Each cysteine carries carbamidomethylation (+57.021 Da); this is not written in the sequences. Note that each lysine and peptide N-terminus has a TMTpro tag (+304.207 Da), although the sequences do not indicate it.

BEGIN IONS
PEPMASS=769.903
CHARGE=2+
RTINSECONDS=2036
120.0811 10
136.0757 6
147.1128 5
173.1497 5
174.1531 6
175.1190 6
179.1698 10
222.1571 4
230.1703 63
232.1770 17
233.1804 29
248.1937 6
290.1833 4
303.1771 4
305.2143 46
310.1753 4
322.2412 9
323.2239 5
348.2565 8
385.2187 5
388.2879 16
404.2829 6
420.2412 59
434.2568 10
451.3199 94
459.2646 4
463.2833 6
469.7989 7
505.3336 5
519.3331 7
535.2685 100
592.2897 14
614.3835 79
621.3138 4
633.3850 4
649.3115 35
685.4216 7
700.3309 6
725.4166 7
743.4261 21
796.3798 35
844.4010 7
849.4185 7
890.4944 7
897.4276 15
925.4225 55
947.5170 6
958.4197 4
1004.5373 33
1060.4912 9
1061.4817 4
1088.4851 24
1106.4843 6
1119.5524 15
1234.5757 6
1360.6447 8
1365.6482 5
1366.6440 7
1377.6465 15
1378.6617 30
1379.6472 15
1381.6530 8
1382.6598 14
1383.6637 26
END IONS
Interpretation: DDGGFEYK
Posterior probability: 99%
Modifications: only the fixed ones
Chemical formula: C57[13C]14H105N11[15N]4O22
Protein: Coatomer subunit gamma-2 (Copg2, D4ABY2)
Neutral mass: 1537.791 Da
Residues whose order the peaks leave open: none
Matched peaks: 120.08 imm(F); 136.08 imm(Y); 305.21 tag ion; 420.24 b1; 451.32 y1; 535.27 b2; 592.29 b3; 614.38 y2; 621.31 a4; 649.31 b4; 725.42 y3-H2O; 743.43 y3; 796.38 b5; 890.49 y4; 897.43 a6; 925.42 b6; 947.52 y5; 1004.54 y6; 1060.49 a7; 1088.49 b7

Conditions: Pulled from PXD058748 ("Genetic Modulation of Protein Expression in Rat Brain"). Taxonomy: Rattus norvegicus. The sample: material: whole brain. The proteins underwent trypsin digestion. Peptides were fragmented with HCD and the spectra were recorded on Orbitrap Fusion.